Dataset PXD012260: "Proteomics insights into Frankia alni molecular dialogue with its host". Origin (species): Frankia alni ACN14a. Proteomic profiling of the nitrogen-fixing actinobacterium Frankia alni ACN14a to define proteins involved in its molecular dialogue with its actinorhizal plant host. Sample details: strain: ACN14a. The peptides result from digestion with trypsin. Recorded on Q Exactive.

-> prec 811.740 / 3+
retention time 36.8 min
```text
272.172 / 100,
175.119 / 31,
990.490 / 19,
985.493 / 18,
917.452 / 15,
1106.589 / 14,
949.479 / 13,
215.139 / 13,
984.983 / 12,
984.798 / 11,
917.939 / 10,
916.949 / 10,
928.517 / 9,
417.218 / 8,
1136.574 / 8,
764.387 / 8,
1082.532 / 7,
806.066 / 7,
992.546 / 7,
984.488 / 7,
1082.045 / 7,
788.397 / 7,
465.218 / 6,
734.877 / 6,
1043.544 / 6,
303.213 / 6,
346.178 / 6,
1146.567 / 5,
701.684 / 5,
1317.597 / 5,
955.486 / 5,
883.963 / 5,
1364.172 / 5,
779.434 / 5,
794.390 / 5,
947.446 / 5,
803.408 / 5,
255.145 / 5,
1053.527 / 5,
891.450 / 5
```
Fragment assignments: 175.119 (y1); 928.517 (y9); 1043.544 (y10); 734.877 (y14(2+)); 883.963 (y17(2+)); 949.479 (y18(2+)); 1053.527 (y20(2+)); 1082.045 (y21(2+)); 465.218 (b6); 947.446 (b11-H2O); 806.066 (prec-NH3(3+))
Shortlist:
- AAGAGHAMNAIGRPDDGGVQIALDR 90%
Chemical formula: C100H165N35O34S
Calculated mass: 2432.1979 Da
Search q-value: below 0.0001
Protein match: FAD-dependent oxidoreductase (FRAAL0734, Q0RSQ3)
Residues: 33-57
Organism: Frankia alni